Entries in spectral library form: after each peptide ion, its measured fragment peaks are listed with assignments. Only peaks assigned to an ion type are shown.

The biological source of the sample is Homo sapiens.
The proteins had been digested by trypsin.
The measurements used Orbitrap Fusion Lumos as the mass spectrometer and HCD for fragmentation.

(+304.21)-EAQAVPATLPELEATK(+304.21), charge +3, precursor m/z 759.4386
141.102	2	PA-CO internal
169.097	5	PA internal
199.108	6	PE-CO internal
215.139	2	TL internal
227.103	16	PE internal
243.134	2	EL internal
252.134	35	PAT-H2O internal
270.145	12	PAT internal
305.215	2	cleaved tag
314.171	1	LEA internal
340.187	10	LPE internal
383.229	3	PATL internal
434.258	5	b1
441.234	1	TLPE internal
451.321	22	y1
469.229	7	PELE internal
505.295	5	b2
537.312	3	y7-H2O^2+
540.267	3	PELEA internal
546.318	6	y7^2+
552.368	26	y2
605.395	2	y3-H2O
609.325	2	PATLPE internal
623.405	23	y3
633.353	12	b3
676.395	2	a4
704.390	43	b4
734.438	4	y4-H2O
752.448	15	y4
775.464	6	a5
803.459	100	b5
865.532	9	y5
971.548	4	b7
976.565	1	y6-H2O
994.574	2	y6
1054.585	7	b8-H2O
1072.596	5	b8
1073.608	7	y7-H2O
1091.626	31	y7
1167.669	4	b9-H2O
1168.672	4	b9-H2O 13C
1185.680	7	b9
1473.848	1	y11
Reliability: 0.99

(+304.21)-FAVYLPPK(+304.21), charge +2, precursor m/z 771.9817
136.076	2	Imm-Y
263.139	2	VY internal
305.214	6	cleaved tag
334.176	1	AVY internal
424.288	5	a1
451.320	23	y1
452.283	18	b1
495.325	2	a2
523.320	24	b2
548.373	17	y2
594.394	5	a3
622.389	31	b3
627.416	3	y3-H2O
645.426	100	y3
757.457	7	a4
758.510	10	y4
785.452	47	b4
870.542	6	a5
898.536	40	b5
921.573	4	y5
1020.643	2	y6
1091.679	2	y7
Reliability: 0.99

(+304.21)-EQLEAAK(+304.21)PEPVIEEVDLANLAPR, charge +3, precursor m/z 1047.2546
255.145	6	y2-NH3
272.172	10	y2
305.215	10	cleaved tag
343.209	7	y3
434.258	16	b1
562.317	11	b2
570.337	5	y5
641.374	5	y6
675.401	12	b3
689.915	84	b7^2+
754.458	39	y7
802.963	37	b9^2+
804.444	22	b4
869.485	9	y8
875.481	18	b5
901.023	11	b11^2+
946.518	21	b6
957.565	6	b12^2+
968.553	11	y9
1022.087	4	b13^2+
1041.587	12	precursor-NH3^3+
1086.609	4	b14^2+
1087.109	6	b14^2+ 13C
1097.606	13	y10
1168.663	4	y19^2+
1169.164	10	y19^2+ 13C
1193.654	6	b16^2+
1194.157	12	b16^2+ 13C
1226.639	17	y11
1339.723	18	y12
1378.821	9	b7
1535.844	45	y14
1536.847	49	y14 13C
1664.885	4	y15
1665.889	6	y15 13C
1761.937	71	y16
1762.940	100	y16 13C
Reliability: 0.99

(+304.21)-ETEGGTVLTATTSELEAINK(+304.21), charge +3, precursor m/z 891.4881
173.092	4	TA internal
243.134	6	EL internal
305.214	9	cleaved tag
314.171	4	LEA internal
434.257	5	b1
451.320	36	y1
548.337	6	y2-NH3
565.363	100	y2
664.348	10	b3
678.447	42	y3
721.369	4	b4
749.484	37	y4
778.391	8	b5
851.440	3	a6
860.516	4	y5-H2O
861.427	19	b6-H2O
878.526	24	y5
879.438	35	b6
950.513	3	a7
960.495	8	b7-H2O
978.506	51	b7
991.610	13	y6
1091.590	41	b8
1120.654	5	y7
1174.628	7	b9-H2O
1192.637	19	b9
1207.684	7	y8
1245.663	11	b10-H2O
1263.675	14	b10
1346.712	4	b11-H2O
1364.723	6	b11
1365.726	7	b11 13C
Reliability: 0.99